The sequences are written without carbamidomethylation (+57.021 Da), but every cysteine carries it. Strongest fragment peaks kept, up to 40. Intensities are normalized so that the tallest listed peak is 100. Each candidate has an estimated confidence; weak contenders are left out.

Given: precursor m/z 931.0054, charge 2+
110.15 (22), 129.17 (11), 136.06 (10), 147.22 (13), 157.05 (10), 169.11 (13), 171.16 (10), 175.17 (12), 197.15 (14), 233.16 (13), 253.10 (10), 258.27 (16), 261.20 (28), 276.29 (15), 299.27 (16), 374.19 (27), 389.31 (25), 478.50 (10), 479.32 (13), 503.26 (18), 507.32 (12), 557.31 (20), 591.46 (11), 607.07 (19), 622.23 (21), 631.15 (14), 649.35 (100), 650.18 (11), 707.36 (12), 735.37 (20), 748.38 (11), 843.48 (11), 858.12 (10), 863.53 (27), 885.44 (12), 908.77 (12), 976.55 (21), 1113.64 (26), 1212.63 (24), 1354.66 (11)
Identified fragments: y5 (649.35), b8 (863.53), b10 (1113.64), y3 (389.31), b11 (1212.63), H immonium (110.15), b9 (976.55), b6 (622.23), b10++ (557.31), b7 (735.37), b11++ (607.07), b3 (299.27), y2-H2O (258.27), y2 (276.29), y1 (147.22), a5 (479.32), a7 (707.36), y7 (885.44), b5 (507.32), y1-H2O (129.17), y6 (748.38), y5 13C (650.18), y11 (1354.66), Y immonium (136.06), b15++ (858.12), b2 (171.16)
Peptide call: IGQAHDIQIHVPYLEK
Probability: 0.99
Elemental formula: C85H133N23O24 | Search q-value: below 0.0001 | Neutral mass: 1859.996 Da

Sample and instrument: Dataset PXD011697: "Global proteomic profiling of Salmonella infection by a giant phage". The sample originates from Salmonella phage SPN3US. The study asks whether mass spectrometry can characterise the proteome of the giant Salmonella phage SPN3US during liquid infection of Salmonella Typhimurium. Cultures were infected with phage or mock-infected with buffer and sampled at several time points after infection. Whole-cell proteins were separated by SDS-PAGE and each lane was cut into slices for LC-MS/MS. The sample: material: cells; medium: M9CA medium with glucose. The proteins had been digested by trypsin. Which instrument? Orbitrap Fusion Lumos. The fragment scans are low resolution (about ±0.5 m/z).